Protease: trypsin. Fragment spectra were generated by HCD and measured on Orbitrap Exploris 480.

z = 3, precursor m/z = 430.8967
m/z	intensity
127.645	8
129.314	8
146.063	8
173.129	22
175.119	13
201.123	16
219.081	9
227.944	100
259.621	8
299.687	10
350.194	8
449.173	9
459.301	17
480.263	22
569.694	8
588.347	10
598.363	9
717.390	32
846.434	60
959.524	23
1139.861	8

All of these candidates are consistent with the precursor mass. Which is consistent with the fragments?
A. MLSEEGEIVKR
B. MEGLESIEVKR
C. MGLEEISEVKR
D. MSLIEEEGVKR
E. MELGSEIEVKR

(D)
b and y ions that find a matching peak: 3 for A, 1 for B, 1 for C, 8 for D and 1 for E.

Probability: 0.99
Peak assignments:
173.13,int(SL-CO)
175.12,y1+
201.12,int(SL)
219.08,b2+
350.19,y6-H2O++
459.30,y4+
480.26,y8++
588.35,y5+
717.39,y6+
846.43,y7+
959.52,y8+